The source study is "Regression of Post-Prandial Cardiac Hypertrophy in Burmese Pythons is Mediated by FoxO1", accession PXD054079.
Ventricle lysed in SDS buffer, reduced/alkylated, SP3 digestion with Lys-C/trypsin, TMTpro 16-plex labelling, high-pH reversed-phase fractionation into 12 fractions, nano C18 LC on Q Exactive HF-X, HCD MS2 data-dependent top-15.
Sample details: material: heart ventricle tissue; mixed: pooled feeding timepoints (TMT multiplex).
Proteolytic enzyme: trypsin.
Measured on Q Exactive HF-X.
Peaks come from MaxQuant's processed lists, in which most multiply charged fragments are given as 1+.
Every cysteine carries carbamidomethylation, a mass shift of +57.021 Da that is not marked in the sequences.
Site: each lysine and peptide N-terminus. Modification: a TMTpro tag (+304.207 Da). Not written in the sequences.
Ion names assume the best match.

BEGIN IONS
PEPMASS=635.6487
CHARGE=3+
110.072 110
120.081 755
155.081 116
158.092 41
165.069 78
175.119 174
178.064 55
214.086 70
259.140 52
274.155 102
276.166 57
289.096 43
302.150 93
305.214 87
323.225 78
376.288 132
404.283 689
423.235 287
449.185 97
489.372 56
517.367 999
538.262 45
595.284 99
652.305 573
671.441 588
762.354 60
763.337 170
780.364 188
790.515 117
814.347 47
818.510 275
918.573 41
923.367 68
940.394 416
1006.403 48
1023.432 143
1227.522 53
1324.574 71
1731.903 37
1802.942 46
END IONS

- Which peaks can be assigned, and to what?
  175.119 -> y1 +R | 276.166 -> y2 +T | 423.235 -> y3 +F | 538.262 -> y4 +D | 595.284 -> y5 +G | 652.305 -> y6 +G | 780.364 -> y7 +Q | 940.394 -> y8 +C | 404.283 -> b1 +V | 517.367 -> b2 +I | 671.441 -> b4 +PG | 818.510 -> b5 +F | 158.092 -> y1-NH3 | 259.140 -> y2-NH3 | 762.354 -> y7-H2O | 763.337 -> y7-NH3 | 923.367 -> y8-NH3 | 1023.432 -> y9-CH4SO | 1227.522 -> y11-CH4SO | 1324.574 -> y12-CH4SO | 376.288 -> a1 | 489.372 -> a2 | 790.515 -> a5 | 155.081 -> internal-PG | 289.096 -> internal-CQ | 302.150 -> internal-PGF | 449.185 -> internal-PGFM(ox) | 120.081 -> immonium F | 305.214 -> intact tag

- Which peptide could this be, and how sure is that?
  VIPGFM(ox)CQGGDFTR - 99%

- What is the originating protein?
  Peptidyl-prolyl cis-trans isomerase (PPIA, A0A9F2QTF1), residues 56 to 69.

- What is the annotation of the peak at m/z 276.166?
  m/z 276.166 corresponds to y2, i.e. the last 2 residues (TR), charge 1+.

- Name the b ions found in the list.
  b1, b2, b4 and b5.

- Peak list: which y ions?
  y1, y2, y3, y4, y5, y6, y7 and y8.